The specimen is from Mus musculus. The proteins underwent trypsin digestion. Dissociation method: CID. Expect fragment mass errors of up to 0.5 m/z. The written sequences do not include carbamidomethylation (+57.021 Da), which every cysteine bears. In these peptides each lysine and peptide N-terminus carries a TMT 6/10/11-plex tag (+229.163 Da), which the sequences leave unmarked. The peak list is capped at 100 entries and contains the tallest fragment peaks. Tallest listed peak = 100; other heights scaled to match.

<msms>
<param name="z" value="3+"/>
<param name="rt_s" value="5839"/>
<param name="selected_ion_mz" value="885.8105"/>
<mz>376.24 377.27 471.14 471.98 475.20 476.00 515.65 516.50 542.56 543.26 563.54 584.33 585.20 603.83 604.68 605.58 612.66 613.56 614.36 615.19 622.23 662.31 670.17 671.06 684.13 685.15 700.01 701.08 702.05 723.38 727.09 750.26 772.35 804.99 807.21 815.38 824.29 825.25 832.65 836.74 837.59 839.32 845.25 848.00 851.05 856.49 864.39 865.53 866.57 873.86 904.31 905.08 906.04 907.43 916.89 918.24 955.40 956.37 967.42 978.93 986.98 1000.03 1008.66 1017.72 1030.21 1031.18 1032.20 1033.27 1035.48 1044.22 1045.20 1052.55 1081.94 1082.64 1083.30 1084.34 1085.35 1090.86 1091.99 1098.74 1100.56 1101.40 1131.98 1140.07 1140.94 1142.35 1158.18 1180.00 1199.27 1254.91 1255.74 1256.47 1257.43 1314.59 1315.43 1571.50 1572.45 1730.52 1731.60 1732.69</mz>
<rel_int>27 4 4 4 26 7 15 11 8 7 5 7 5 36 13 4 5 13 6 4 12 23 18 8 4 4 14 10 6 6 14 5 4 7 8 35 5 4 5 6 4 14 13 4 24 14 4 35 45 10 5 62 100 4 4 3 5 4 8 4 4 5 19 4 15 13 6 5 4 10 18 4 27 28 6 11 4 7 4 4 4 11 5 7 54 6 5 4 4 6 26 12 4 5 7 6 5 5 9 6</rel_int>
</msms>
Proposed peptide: EILVGDVGQ(+0.98)TVDDPYTTFVK
Est. probability: 0.95
Lower-ranked matches: n/a
Modifications: deamidation on Q9
Elemental formula: C115[13C]8H193N23[15N]2O39
Matched intensity: 22%
Bonds covered: 6 of 19
Protein match: Cofilin-1 (Cfl1, P18760)
Stretches of unproven order: E1-D6, G8-V11, D12-T17
Matched peaks: y1 (376.24), y1 isotope (377.27), y2 (475.20), y3 or b10^2 (622.23), b11-18^2 (662.31), y13^2 (851.05), b6 (856.49), b7 (955.40), b17-18^2 (1008.66), b17^2 (1017.72), b18-18^2 (1081.94), y7 or y18-17^2 (1084.34), b19^2 (1140.94), y9 (1314.59)